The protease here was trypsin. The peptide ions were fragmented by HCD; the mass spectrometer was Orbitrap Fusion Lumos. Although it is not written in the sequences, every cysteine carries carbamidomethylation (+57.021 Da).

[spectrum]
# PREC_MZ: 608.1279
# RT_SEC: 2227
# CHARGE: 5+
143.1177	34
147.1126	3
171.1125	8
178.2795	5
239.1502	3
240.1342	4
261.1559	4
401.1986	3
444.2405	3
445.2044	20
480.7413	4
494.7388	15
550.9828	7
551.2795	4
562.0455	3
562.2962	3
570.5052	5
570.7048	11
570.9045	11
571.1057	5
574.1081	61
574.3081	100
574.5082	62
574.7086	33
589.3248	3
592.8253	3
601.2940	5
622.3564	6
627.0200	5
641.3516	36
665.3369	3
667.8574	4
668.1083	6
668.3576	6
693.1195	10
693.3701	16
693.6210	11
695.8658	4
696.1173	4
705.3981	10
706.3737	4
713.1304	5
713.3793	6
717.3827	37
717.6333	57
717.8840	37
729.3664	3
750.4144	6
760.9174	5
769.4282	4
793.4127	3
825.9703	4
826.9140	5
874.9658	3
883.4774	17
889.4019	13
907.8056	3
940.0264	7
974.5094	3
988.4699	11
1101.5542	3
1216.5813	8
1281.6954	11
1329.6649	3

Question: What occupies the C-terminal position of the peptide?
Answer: K (lysine).

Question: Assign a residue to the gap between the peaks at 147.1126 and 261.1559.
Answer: For a gap of 114.0433, the match is asparagine (N), with residue mass 114.0429.

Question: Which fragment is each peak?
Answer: 147.1126 y1 +K | 261.1559 y2 +N | 622.3564 y5 +TFL | 750.4144 y6 +Q | 444.2405 y7^2 +H | 974.5094 y8 +S | 592.8253 y10^2 +PL | 1281.6954 y11 +P | 641.3516 y11^2 | 705.3981 y12^2 +K | 769.4282 y13^2 +Q | 825.9703 y14^2 +I | 550.9828 y14^3 | 883.4774 y15^2 +D | 589.3248 y15^3 | 940.0264 y16^2 +L | 627.0200 y16^3 | 574.1081 y26^5 | 171.1125 b2 +GL | 717.3827 b21^3 | 760.9174 y13-NH3^2 | 874.9658 y15-NH3^2 | 143.1177 a2 | 574.3081 y26^5 M+1 | 574.5082 y26^5 M+2 | 574.7086 y26^5 M+3

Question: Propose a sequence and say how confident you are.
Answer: GLPTGRSSTSDVLDIQKPPLSHQTFLNK
How sure: confident
Competing matches: none close